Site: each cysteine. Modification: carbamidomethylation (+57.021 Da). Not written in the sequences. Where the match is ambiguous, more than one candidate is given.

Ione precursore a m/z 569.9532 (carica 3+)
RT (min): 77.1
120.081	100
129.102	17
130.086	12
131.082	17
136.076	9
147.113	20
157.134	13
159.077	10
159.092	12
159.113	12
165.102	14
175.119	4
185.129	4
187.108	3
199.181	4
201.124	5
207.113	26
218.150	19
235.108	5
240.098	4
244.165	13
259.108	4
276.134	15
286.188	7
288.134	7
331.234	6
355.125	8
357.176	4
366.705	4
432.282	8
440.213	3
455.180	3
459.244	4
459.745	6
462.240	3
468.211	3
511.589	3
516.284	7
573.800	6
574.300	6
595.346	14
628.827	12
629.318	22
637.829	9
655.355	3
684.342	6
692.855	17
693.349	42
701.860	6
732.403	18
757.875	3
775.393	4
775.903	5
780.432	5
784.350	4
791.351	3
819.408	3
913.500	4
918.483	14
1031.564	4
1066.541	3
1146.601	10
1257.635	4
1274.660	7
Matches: {"ASFQQDLWHYTIAK": 0.99}
PTMs: none
Elemental formula: C80H114N20O22
Mass error: -2.3 ppm
Observed mass: 1706.838 Da
Stretches of unproven order: A1-S2
What each peak is: imm(F) 120.081, y1-H2O 129.102, y1-NH3 130.086, a2 131.082, imm(Y) 136.076, y1 147.113, int(IA-CO) 157.134, b2 159.077, imm(W) 159.092, int(IA) 185.129, y2-NH3 201.124, int(SF-CO) 207.113, y2 218.150, int(SF) 235.108, int(FQ) 276.134, b3-H2O 288.134, y3 331.234, int(QDL) 357.176, y6 2+ 366.705, y4 432.282, y7 2+ 459.745, y8 2+ 516.284, y9 2+ 573.800, y9 2+ isotope 574.300, y5 595.346, y10-H2O 2+ 628.827, y10-NH3 2+ 629.318, y10 2+ 637.829, y11-H2O 2+ 692.855, y11-NH3 2+ 693.349, y11 2+ 701.860, y6 732.403, y12 2+ 775.393, y7 918.483, y8 1031.564, y9 1146.601, y10-NH3 1257.635, y10 1274.660

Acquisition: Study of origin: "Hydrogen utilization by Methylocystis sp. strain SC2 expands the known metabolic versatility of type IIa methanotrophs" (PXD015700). Species: Methylocystis hydrogenophila. The protease here was trypsin. These spectra were measured on Q Exactive.